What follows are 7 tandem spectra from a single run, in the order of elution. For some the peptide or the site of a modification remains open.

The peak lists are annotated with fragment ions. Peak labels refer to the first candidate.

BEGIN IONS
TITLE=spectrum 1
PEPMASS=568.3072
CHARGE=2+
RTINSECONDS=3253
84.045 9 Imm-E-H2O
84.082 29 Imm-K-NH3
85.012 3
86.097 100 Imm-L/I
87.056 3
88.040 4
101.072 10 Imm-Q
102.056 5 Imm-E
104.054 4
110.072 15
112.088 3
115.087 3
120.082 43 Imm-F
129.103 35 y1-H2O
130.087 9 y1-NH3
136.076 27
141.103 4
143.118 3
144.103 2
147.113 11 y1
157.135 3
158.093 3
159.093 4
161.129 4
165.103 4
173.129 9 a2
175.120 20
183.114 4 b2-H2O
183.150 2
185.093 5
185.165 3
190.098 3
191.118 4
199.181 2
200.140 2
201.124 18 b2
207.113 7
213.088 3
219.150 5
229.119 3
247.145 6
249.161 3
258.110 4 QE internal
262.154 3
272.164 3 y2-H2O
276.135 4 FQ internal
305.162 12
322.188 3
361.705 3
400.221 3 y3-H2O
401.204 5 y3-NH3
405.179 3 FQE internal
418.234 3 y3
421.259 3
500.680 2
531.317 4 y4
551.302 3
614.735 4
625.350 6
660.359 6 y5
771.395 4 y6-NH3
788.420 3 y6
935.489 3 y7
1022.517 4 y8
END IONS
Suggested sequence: ISFQEIQE(+14.02)K (confidence 0.90)

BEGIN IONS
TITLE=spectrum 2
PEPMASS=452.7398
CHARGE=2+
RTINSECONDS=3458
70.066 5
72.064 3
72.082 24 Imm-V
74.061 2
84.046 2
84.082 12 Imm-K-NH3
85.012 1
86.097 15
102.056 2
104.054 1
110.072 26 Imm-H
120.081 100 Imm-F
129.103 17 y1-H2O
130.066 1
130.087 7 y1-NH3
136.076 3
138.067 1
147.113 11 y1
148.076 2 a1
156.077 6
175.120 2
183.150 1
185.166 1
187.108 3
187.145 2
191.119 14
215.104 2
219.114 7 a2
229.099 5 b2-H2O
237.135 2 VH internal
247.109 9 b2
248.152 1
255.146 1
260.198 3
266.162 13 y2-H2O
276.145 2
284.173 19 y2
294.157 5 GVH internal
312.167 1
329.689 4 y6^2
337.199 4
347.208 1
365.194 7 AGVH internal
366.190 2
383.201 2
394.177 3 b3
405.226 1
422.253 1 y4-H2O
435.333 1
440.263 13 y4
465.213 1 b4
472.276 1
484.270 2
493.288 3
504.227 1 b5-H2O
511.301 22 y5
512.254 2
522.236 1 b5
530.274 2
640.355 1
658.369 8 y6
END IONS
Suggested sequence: (+27.99)-FAFAGVHK (confidence 0.85)

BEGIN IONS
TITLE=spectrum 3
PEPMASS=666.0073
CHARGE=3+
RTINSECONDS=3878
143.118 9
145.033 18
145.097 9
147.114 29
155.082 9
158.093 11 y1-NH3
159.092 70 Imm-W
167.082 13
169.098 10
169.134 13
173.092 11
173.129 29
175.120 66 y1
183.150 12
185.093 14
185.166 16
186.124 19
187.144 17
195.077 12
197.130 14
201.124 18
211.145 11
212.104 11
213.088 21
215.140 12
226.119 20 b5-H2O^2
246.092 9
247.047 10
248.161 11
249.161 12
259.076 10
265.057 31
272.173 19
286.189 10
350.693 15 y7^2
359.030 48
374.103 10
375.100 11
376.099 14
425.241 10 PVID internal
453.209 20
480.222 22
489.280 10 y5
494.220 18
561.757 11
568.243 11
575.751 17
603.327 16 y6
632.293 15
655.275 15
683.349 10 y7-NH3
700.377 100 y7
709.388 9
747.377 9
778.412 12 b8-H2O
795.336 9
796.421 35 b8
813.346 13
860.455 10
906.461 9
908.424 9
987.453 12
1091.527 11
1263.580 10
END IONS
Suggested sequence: EGGKPVIDPDTWPNSGIGR picked at isotope +1 (confidence 0.90)

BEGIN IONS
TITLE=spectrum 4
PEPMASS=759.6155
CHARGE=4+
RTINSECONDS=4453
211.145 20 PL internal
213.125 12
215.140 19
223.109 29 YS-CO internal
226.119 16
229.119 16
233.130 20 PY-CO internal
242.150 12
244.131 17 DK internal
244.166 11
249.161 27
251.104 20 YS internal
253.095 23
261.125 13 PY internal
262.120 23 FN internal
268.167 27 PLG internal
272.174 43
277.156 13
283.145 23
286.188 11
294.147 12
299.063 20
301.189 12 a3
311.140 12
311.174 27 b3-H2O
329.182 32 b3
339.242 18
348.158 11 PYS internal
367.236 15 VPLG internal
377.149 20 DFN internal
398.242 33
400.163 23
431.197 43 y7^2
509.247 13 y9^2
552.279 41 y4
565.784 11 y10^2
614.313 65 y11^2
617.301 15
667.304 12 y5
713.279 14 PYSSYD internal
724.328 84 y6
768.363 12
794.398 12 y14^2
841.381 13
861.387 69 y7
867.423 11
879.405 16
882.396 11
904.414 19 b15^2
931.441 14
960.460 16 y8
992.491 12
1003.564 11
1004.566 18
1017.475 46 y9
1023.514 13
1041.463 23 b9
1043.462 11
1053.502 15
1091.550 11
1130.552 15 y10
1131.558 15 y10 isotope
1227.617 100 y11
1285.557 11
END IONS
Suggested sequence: KAEPYSSYDKYDFNVPLGVHGDVYDR picked at isotope +1 (confidence 0.90)

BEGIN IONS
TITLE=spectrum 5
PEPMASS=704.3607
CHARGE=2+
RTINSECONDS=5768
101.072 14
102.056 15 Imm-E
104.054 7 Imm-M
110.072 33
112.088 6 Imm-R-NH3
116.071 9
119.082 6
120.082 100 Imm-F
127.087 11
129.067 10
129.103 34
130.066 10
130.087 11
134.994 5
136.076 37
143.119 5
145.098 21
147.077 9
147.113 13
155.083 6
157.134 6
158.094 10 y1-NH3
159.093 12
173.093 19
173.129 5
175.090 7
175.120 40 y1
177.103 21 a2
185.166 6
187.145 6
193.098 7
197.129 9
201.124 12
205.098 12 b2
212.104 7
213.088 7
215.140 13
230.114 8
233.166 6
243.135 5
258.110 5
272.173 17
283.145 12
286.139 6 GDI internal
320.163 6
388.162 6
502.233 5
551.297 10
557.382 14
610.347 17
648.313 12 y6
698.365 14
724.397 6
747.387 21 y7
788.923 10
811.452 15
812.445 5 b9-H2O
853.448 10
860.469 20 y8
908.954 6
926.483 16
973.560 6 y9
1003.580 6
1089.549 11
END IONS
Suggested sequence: GFGGDIIVAMEAAR picked at isotope +1 (confidence 0.90)

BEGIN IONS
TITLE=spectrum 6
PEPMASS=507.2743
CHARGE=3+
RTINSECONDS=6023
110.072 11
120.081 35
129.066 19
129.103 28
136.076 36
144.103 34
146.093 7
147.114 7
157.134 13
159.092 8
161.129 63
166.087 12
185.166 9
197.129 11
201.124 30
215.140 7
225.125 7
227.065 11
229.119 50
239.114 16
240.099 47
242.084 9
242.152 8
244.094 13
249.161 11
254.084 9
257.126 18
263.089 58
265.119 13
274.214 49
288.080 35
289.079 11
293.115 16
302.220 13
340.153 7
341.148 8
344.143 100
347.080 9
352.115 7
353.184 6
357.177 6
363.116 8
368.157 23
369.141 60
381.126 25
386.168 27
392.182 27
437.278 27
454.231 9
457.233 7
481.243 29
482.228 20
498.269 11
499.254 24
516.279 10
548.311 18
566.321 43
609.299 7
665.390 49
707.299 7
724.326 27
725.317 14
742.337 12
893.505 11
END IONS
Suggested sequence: no reliable match

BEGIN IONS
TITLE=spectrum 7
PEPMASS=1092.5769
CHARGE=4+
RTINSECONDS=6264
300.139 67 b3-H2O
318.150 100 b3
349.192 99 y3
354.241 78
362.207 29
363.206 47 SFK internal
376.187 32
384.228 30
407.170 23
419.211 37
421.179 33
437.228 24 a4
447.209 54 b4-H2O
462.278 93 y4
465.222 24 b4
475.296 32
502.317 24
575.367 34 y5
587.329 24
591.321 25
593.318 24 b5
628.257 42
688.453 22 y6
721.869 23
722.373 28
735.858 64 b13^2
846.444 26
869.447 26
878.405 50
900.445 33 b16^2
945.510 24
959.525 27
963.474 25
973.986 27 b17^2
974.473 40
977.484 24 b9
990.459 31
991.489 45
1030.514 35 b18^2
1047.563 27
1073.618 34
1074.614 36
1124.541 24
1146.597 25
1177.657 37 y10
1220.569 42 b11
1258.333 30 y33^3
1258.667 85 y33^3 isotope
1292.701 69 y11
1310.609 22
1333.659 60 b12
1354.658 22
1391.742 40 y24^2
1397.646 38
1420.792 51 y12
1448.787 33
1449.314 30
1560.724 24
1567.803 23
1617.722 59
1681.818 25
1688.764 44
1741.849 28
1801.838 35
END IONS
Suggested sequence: VMSFKPGETQDLHISEFLVDKDVSEIKDFQDVLIIAMK picked at isotope +2 (confidence 0.90)

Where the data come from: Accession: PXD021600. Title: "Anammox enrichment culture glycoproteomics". Species listed for the study: Candidatus Kuenenia stuttgartensis and Candidatus Brocadia sapporoensis. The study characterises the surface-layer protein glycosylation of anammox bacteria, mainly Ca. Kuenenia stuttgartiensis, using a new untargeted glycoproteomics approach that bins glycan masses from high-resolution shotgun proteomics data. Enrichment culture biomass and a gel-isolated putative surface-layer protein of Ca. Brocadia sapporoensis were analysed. Sample conditions: material: enrichment culture biomass. Enzymatic digestion was performed using trypsin. Spectra from Q Exactive, fragmentation method HCD.